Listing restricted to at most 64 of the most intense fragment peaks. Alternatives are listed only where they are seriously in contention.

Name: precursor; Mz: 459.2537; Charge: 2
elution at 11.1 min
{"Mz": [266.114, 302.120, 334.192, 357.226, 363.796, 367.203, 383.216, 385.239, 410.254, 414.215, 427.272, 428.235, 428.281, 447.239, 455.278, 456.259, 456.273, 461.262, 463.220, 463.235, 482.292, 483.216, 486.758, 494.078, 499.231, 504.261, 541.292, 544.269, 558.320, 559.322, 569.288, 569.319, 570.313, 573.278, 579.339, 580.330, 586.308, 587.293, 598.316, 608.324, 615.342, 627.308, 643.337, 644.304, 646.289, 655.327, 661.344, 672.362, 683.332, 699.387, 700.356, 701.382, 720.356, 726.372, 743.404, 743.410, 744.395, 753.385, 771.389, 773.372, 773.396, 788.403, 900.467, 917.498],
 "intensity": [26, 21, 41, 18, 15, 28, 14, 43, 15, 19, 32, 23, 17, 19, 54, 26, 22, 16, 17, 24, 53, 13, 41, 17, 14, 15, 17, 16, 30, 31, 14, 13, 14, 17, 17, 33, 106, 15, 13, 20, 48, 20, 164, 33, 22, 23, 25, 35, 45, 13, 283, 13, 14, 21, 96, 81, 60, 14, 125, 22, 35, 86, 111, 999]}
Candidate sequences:
- RVQAMGGAK - very strong
PTMs: none | Error: +1.7 ppm | Explained intensity: 61% | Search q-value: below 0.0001 | Measured neutral mass: 916.493 Da
Explained peaks: 367.203 [b3-NH3], 455.278 [b4], 463.235 [y5], 558.320 [a5], 569.288 [b5-NH3], 586.308 [b5], 615.342 [a6], 643.337 [b6], 672.362 [a7], 683.332 [b7-NH3], 700.356 [b7], 743.404 [a8], 753.385 [b8-H2O], 771.389 [b8], 917.498 [p]

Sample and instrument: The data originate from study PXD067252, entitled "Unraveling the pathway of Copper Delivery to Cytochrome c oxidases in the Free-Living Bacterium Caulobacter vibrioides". Organism of origin: Caulobacter vibrioides NA1000. Sample conditions: strain: NA1000; material: whole cells. enzyme=trypsin. The experiment used timsTOF Pro as its mass spectrometer.